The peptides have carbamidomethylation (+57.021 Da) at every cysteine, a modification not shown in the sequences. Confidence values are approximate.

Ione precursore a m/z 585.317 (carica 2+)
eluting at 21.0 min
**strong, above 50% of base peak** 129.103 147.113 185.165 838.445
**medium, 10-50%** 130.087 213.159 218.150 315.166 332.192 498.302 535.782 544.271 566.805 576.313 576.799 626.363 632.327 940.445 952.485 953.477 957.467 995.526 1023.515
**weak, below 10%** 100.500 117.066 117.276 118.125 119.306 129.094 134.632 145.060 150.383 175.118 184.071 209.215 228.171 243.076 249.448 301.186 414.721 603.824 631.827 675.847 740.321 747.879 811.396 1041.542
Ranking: {"VLERQPDNAK": "very strong"}
Elemental formula: C49H84N16O17
Theoretical neutral mass: 1168.6200 Da
Intensity explained: 79%
Bonds covered: 8 of 9
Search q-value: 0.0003
Source protein: Tetratricopeptide repeat protein 9C (TTC9C, Q8N5M4)
Species: Homo sapiens
Observed mass: 1168.619 Da
Residues the ladder does not order: P6-D7
Fragment ions: y(1)-18 = 129.103, y(1)-17 = 130.087, y(1) = 147.113, a(2) = 185.165, b(2) = 213.159, y(2) = 218.150, y(3)-17 = 315.166, y(3) = 332.192, y(7)^2 = 414.721, b(4) = 498.302, y(9)^2 = 535.782, y(5) = 544.271, parent-18^2 = 576.313, parent-17^2 = 576.799, b(5) = 626.363, y(7)-17 = 811.396, b(7) = 838.445, y(8)-17 = 940.445, b(8) = 952.485, y(8) = 957.467, a(9) = 995.526, b(9) = 1023.515

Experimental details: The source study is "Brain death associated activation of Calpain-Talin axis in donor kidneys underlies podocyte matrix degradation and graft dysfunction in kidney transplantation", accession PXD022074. Sample origin: Homo sapiens. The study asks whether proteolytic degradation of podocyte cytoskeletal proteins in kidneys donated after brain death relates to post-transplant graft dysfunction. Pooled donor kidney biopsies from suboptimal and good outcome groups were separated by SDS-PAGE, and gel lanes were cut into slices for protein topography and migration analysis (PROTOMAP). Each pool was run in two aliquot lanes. Conditions of this sample: run type: fraction series; material: kidney cortex biopsy, pooled; fraction: gel slice 20. The peptides result from digestion with trypsin. Spectra from Q Exactive HF.